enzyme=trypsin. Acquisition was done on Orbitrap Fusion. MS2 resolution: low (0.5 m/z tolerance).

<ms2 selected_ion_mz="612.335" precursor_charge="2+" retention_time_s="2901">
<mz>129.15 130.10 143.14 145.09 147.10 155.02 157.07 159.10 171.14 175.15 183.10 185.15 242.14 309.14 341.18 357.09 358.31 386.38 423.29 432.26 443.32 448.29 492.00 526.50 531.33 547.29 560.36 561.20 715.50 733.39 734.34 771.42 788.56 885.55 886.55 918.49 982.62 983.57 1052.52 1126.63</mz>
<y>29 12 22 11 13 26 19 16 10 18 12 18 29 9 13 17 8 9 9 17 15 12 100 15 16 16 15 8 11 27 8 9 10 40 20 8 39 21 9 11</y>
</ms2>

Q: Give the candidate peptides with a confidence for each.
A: PGSPPLDLSNVK - near certain

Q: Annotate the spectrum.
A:
mz,ion
147.10,y1
560.36,y5
788.56,y7
885.55,y8
443.32,y8++
982.62,y9
492.00,y9++
1126.63,y11
155.02,b2
242.14,b3
129.15,y1-H2O
771.42,y7-NH3
526.50,y10-H2O++
531.33,b6-H2O
886.55,y8 iso1
983.57,y9 iso1

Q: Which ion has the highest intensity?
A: The identity of the m/z 492.00 peak is y9++: the last 9 residues (PPLDLSNVK), charge 2+.

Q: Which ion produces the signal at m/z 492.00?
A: What appears at m/z 492.00 is y9++, namely the last 9 residues (PPLDLSNVK), charge 2+.

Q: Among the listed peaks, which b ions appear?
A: b2 and b3.

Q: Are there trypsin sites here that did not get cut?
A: Missed sites: 0.